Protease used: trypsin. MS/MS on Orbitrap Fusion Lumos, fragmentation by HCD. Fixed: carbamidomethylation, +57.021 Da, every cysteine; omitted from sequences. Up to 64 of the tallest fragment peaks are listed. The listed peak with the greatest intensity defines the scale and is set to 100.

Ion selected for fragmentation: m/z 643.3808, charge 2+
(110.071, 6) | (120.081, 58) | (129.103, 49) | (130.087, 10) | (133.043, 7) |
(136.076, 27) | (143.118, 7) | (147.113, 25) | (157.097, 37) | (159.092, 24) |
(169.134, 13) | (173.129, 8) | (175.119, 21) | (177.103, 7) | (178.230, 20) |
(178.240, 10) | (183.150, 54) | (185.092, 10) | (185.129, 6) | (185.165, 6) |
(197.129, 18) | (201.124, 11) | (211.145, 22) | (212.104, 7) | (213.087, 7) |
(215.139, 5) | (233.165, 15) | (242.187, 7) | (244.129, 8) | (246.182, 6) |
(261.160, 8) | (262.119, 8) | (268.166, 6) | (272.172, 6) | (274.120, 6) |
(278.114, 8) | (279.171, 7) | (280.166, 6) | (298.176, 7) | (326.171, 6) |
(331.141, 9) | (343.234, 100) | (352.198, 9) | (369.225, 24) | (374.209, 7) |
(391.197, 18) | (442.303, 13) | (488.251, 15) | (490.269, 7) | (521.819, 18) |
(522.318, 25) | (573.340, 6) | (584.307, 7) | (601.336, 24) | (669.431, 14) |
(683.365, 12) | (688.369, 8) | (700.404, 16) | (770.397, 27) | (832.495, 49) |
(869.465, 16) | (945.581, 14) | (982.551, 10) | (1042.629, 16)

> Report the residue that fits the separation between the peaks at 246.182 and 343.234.
The spacing of 97.052 matches proline (P), whose residue mass is 97.053.

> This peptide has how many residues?
Length: 11 residues.

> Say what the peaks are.
y1 at 147.11; y2 at 246.18; y3 at 343.23; y4 at 442.30; y6 at 669.43; y7 at 832.50; y8 at 945.58; y9 at 1042.63; y9(2+) at 521.82; b1 at 157.10; b2 at 244.13; y1-NH3 at 130.09; a1 at 129.10; int(SPI-H2O) at 280.17; int(SPI) at 298.18; int(PIY) at 374.21; int(IYN) at 391.20; int(PIYN) at 488.25; int(YNLV) at 490.27; int(PIYNL) at 601.34; int(PIYNLV) at 700.40; imm Y at 136.08

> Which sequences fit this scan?
(carb)-LSPIYNLVPVK
Confidence in the match: fairly high, 90%

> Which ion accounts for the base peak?
m/z: 343.234 | Ion: y3 | Description: the last 3 residues (PVK), charge 1+

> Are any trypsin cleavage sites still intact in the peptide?
No missed sites.